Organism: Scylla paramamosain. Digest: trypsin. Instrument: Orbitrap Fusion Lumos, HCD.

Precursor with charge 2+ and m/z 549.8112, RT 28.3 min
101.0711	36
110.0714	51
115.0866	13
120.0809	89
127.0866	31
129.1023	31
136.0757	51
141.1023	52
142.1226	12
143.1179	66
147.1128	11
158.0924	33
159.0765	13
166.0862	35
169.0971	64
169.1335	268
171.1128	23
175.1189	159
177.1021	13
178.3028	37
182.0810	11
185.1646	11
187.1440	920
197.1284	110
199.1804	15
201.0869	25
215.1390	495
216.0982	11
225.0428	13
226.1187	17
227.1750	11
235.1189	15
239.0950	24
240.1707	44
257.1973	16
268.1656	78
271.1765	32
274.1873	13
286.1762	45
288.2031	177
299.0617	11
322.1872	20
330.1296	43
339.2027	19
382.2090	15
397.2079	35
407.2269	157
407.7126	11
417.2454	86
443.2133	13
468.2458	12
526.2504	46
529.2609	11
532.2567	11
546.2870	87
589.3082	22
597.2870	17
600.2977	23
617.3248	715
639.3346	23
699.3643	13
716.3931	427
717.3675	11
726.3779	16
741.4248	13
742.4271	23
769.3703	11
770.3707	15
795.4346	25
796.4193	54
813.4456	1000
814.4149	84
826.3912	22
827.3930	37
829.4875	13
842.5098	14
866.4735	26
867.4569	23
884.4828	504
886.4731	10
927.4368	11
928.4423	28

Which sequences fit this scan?
TLAPVAEELR
Certainty: confident

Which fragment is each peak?
* 175.1189 = y1 +R
* 288.2031 = y2 +L
* 417.2454 = y3 +E
* 546.2870 = y4 +E
* 617.3248 = y5 +A
* 716.3931 = y6 +V
* 813.4456 = y7 +P
* 407.2269 = y7^2+
* 884.4828 = y8 +A
* 215.1390 = b2 +TL
* 286.1762 = b3 +A
* 158.0924 = y1-17
* 271.1765 = y2-17
* 529.2609 = y4-17
* 600.2977 = y5-17
* 699.3643 = y6-17
* 795.4346 = y7-18
* 796.4193 = y7-17
* 866.4735 = y8-18
* 867.4569 = y8-17
* 197.1284 = b2-18
* 268.1656 = b3-18
* 187.1440 = a2
* 141.1023 = internal AP-28
* 143.1179 = internal VA-28
* 169.0971 = internal AP
* 171.1128 = internal VA
* 201.0869 = internal AE
* 330.1296 = internal AEE
* 339.2027 = internal APVA
* 397.2079 = internal PVAE
* 443.2133 = internal AEEL
* 526.2504 = internal PVAEE
* 639.3346 = internal PVAEEL

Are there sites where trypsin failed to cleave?
The peptide contains none.

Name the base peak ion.
The ion at m/z 813.4456 is y7, corresponding to the last 7 residues (PVAEELR), charge 1+.

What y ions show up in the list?
y1, y2, y3, y4, y5, y6, y7 and y8.